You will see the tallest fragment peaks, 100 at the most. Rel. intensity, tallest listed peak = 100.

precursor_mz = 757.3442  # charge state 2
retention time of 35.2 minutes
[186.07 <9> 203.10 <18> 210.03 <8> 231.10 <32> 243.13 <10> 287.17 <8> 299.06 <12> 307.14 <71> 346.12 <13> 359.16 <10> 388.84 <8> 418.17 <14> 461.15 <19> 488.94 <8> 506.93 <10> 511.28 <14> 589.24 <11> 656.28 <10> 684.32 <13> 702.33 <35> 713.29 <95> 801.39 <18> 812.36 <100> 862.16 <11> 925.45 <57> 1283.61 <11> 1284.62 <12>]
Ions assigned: 307.14 -> y2; 656.28 -> y5; 713.29 -> y6; 812.36 -> y7; 925.45 -> y8; 1283.61 -> y11; 231.10 -> b2; 346.12 -> b3; 461.15 -> b4; 589.24 -> b5; 702.33 -> b6; 801.39 -> b7; 418.17 -> y3-H2O; 684.32 -> b6-H2O; 203.10 -> a2; 1284.62 -> y11 isotope
Suggested sequence: TEDDKIVGGYEC(cam)K, 0.99
Modified residues: carbamidomethylation on C12; Chemical formula: C63H100N16O25S; Precursor error: -1.8 ppm; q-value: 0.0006; Order taken from the database: T1-E2, G9-E11, C12-K13

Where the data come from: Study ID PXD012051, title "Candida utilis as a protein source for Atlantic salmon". Sample species: Salmo salar. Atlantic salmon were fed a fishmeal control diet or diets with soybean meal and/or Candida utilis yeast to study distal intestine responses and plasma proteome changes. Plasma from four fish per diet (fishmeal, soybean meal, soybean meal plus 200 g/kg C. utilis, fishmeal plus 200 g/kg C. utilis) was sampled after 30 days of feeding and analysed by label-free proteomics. Experimental condition: material: blood plasma. Proteins were subjected to digestion with trypsin. Data were collected on Q Exactive.